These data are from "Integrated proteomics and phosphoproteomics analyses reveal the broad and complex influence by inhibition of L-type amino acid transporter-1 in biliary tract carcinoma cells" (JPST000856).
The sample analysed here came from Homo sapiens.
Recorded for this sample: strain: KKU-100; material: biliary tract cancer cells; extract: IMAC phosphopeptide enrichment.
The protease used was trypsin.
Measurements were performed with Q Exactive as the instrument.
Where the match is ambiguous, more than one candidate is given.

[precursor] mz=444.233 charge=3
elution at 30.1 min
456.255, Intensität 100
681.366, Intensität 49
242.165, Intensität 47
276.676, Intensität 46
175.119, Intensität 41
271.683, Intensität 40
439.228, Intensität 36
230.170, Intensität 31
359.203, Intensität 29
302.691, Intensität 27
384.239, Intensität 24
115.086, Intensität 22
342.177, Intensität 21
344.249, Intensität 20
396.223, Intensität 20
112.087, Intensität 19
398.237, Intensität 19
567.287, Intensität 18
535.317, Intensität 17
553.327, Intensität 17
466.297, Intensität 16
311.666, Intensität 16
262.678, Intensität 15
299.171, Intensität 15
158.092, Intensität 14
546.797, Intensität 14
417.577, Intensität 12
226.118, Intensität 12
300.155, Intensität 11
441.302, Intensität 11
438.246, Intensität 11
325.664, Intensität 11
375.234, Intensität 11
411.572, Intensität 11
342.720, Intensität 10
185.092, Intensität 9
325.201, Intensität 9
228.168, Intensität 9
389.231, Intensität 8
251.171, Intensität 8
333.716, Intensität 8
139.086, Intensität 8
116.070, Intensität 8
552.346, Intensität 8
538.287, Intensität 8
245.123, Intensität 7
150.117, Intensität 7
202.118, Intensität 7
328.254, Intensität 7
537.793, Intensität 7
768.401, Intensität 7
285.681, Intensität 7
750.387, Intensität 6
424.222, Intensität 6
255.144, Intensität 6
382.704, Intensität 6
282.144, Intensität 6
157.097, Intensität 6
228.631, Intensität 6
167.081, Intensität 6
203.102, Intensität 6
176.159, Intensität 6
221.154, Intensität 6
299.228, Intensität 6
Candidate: (+229.16)-PRS(+79.97)PQPPSR [highly likely, 90%]
Modified residues: a TMT 6/10/11-plex tag on the N-terminus and phosphorylation on S3
Theoretical neutral mass: 1329.6757 Da
Backbone bonds with an ion: 5 of 8
Precursor neutral mass: 1329.677 Da
Order not fixed by the main ion series: P1-R2, P4-Q5, P7-S8
Explained peaks: 175.119 (y1) | 359.203 (y3) | 456.255 (y4) | 228.631 (y4++) | 681.366 (y6) | 242.165 (b2++) | 325.664 (b3++) | 158.092 (y1-NH3) | 245.123 (y2-NH3) | 342.177 (y3-NH3) | 438.246 (y4-H2O) | 439.228 (y4-NH3) | 567.287 (y5-NH3) | 750.387 (y7-H3PO4) | 466.297 (b2-NH3) | 552.346 (b3-H3PO4) | 276.676 (b3-H3PO4++) | 325.201 (b4-H3PO4++) | 389.231 (b5-H3PO4++) | 299.228 (a1) | 411.572 (precursor-H3PO4+++) | 157.097 (int(PS-CO)) | 167.081 (int(PS-H2O)) | 185.092 (int(PS)) | 226.118 (int(PQ)) | 282.144 (int(PPS)) | 112.087 (R-NH3 immonium) | 230.170 (intact tag)